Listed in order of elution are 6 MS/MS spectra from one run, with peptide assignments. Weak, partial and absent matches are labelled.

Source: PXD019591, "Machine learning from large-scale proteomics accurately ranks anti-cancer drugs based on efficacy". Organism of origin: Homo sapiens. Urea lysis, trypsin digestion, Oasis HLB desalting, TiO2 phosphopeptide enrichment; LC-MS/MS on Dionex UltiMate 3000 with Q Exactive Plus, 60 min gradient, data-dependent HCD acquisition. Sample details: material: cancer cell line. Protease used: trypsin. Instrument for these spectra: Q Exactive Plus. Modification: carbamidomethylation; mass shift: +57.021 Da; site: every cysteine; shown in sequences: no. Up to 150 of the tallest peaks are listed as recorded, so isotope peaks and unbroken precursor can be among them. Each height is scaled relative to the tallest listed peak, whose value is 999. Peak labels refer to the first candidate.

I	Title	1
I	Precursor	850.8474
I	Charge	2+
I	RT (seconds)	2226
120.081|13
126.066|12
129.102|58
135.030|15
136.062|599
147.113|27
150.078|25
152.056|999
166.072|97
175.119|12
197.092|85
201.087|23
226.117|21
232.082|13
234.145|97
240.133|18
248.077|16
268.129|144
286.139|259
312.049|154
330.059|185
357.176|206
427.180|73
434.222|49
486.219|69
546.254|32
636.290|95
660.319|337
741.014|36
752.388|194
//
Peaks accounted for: y1 +K at 147.11; y2 +S at 234.15; y4 +AE at 434.22; y6 +PE at 660.32; b3 +(ac)-ATA at 286.14; b4 +A at 357.18; b5 +E at 486.22; y1-H2O at 129.10; b2-H2O at 197.09; b3-H2O at 268.13; int(EPEA) at 427.18
Peptide: (ac)-ATAAETSAS(ph)EPEAESK - 0.40; or (ac)-ATAAETS(ph)ASEPEAESK - 0.30; or (ac)-ATAAET(ph)SASEPEAESK - 0.15
Too few site-determining ions to place the modification firmly.

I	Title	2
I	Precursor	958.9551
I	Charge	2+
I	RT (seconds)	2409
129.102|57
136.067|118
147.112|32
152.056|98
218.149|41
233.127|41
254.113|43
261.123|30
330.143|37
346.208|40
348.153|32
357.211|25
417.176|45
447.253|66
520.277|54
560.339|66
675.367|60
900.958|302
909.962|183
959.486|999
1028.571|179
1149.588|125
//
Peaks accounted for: y1 +K at 147.11; y2 +A at 218.15; y3 +Q at 346.21; y4 +T at 447.25; y5 +L at 560.34; y6 +D at 675.37; y9 +PQK at 1028.57; b2 +YP at 261.12; b3 +S at 348.15; y1-H2O at 129.10; b3-H2O at 330.14; b4-H2O at 417.18; a2 at 233.13; prec-H3PO4++ at 909.96; int(KDL) at 357.21
Peptide: YPSSISSS(ph)PQKDLTQAK - 0.60; or YPSS(ph)ISSSPQKDLTQAK - 0.15; or YPSSIS(ph)SSPQKDLTQAK - 0.10; or YPSSISS(ph)SPQKDLTQAK - 0.05
Too few site-determining ions to place the modification firmly.

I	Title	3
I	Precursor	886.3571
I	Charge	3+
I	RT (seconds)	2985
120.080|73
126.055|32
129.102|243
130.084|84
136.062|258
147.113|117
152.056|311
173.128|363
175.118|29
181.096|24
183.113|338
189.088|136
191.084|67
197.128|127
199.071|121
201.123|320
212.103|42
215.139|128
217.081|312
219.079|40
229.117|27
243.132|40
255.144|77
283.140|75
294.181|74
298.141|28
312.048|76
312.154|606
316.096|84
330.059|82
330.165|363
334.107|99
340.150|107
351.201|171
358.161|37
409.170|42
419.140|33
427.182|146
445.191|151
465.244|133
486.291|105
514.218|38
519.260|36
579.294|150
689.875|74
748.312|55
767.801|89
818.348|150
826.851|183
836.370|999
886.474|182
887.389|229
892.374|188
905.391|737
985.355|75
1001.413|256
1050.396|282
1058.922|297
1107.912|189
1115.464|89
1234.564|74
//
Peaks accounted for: y1 +K at 147.11; y2 +F at 294.18; y3 +G at 351.20; y4 +N at 465.24; y7 +PCN at 836.37; y13++ at 767.80; y18++ at 1050.40; y19++ +D at 1107.91; b2 +IS at 201.12; b3 +E at 330.17; y1-H2O at 129.10; y1-NH3 at 130.08; y8-H3PO4 at 905.39; y8-H2O at 985.36; y11-H3PO4 at 1234.56; y15-H3PO4++ at 826.85; y16-H3PO4++ at 892.37; y18-H3PO4++ at 1001.41; y19-H3PO4++ at 1058.92; y20-H3PO4++ at 1115.46; b2-H2O at 183.11; b3-H2O at 312.15; a2 at 173.13; int(SE-CO) at 189.09; int(SM-CO) at 191.08; int(SE-H2O) at 199.07; int(EL-CO) at 215.14; int(SE) at 217.08; int(SM) at 219.08; int(LD) at 229.12; int(EL) at 243.13; int(DSM-H2O) at 316.10; int(DSM) at 334.11; int(ELD-H2O) at 340.15; int(ELD) at 358.16; int(SESD) at 419.14; int(SELD) at 445.19; immonium F at 120.08
Peptide: ISELDSMMSESDNSKS(ph)PCNNGFK - 0.98

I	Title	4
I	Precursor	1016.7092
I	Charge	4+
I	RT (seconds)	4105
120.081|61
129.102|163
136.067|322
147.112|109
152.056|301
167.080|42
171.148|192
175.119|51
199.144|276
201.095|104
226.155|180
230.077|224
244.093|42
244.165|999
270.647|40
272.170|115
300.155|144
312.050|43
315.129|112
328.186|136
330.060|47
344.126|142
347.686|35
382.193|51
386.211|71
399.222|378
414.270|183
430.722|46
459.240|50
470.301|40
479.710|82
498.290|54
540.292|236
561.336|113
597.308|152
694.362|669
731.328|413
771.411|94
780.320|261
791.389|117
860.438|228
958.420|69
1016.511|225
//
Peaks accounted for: y1 +R at 175.12; y2 +P at 272.17; y4 +GG at 386.21; y6 +PG at 540.29; y6++ at 270.65; y7 +G at 597.31; y8 +P at 694.36; y8++ at 347.69; y10 +PS(ph) at 958.42; y10++ at 479.71; y17++ at 780.32; b2 +ND at 230.08; y9-H3PO4++ at 382.19; y10-H3PO4 at 860.44; y10-H3PO4++ at 430.72; y11-H3PO4++ at 459.24; y17-H3PO4++ at 731.33; int(EAV) at 300.16; int(NEA) at 315.13; int(PMD) at 344.13
Peptide: NDINEAVALLTNERPGLDYGGYEPMDSGGGPS(ph)PGPGGGPR - 0.90

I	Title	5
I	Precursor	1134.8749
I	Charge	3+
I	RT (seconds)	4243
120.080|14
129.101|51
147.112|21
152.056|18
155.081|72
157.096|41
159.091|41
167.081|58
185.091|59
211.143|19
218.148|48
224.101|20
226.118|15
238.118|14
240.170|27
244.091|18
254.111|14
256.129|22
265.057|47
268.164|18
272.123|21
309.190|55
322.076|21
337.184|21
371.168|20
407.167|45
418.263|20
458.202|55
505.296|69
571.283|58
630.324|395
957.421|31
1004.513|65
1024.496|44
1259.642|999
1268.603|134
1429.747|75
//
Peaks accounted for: y1 +K at 147.11; y2 +A at 218.15; y4 +SI at 418.26; y5 +S at 505.30; y9 at 1004.51; y12 +PSA at 1259.64; y12++ at 630.32; y14 +GI at 1429.75; b2 +SP at 185.09; b3 +S at 272.12; b4 +W at 458.20; b5 +I at 571.28; y1-H2O at 129.10; b2-H2O at 167.08; b3-H2O at 254.11; a2 at 157.10; int(PG) at 155.08; int(PL) at 211.14; int(PSA-H2O) at 238.12; int(EN) at 244.09; int(PSA) at 256.13; int(S(ph)P) at 265.06; int(PGI) at 268.16; int(S(ph)PG) at 322.08; int(PSW) at 371.17; immonium W at 159.09
Peptide: SPSWISENPLAANENVS(ph)PGIPSAEEQLSSIAK - 0.80; or SPSWIS(ph)ENPLAANENVSPGIPSAEEQLSSIAK - 0.10
Too few site-determining ions to place the modification firmly.

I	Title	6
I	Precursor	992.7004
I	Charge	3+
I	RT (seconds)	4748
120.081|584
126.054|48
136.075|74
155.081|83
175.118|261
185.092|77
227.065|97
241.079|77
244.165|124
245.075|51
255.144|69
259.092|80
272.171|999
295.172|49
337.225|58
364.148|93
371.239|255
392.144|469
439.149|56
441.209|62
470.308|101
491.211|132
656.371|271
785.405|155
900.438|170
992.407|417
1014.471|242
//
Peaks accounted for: y1 +R at 175.12; y2 +P at 272.17; y3 +V at 371.24; y4 +V at 470.31; y6 +GE at 656.37; y7 +E at 785.41; y8 +D at 900.44; y9 +N at 1014.47; b2 +(ac)-SD at 245.08; b3 +F at 392.14; b4 +V at 491.21; y2-NH3 at 255.14; b2-H2O at 227.07; a3 at 364.15; int(EE-H2O) at 241.08; int(EE) at 259.09; immonium F at 120.08; immonium Y at 136.08
Peptide: (ac)-SDFVES(ph)EAEES(ph)EEEYNDEGEVVPR - 0.45; or (ac)-SDFVESEAEES(ph)EEEY(ph)NDEGEVVPR - 0.25; or (ac)-SDFVES(ph)EAEESEEEY(ph)NDEGEVVPR - 0.20
Too few site-determining ions to place the modification firmly.